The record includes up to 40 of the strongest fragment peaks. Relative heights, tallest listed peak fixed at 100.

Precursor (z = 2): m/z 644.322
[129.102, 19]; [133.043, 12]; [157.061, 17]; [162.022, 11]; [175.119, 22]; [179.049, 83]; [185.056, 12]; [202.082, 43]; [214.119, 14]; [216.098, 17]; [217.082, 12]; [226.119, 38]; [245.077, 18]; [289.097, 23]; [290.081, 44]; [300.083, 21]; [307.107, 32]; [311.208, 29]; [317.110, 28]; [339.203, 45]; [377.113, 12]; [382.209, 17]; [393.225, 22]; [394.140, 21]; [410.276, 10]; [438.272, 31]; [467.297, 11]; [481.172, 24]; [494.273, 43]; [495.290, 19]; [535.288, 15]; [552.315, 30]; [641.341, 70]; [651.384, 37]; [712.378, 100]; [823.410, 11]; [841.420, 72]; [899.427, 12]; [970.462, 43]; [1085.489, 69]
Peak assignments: 129.102 (a2); 133.043 (immonium C(cam)); 179.049 (y1); 226.119 (PGA internal); 289.097 (y2-18); 290.081 (y2-17); 307.107 (y2); 339.203 (PGAI internal); 377.113 (y3-17); 382.209 (b5); 394.140 (y3); 438.272 (PGAIV internal); 467.297 (a6); 481.172 (y4); 495.290 (b6); 552.315 (PGAIVN internal)
Ranked matches:
#1 GVPGAIVNVSSQC(cam) [99%]
Mods: carbamidomethylation on C13 | Formula: C53H90N16O19S | Calculated monoisotopic mass: 1286.6289 Da | Share of listed intensity explained: 38% | Bond coverage: 6 of 12 | Species: Homo sapiens

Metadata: The sample analysed here came from Homo sapiens. The study characterizes the extracellular matrix of primary liver cancers (hepatocellular carcinoma and cholangiocarcinoma) by decellularizing tumor and adjacent liver tissue and profiling the matrix proteome, alongside mechanical testing. Tumor and adjacent non-tumor matrix scaffolds from patients were analyzed by label-free proteomics, some with repeat injections. Cleaved with trypsin. For these measurements the instrument was Orbitrap Fusion Lumos and fragmentation was done by HCD.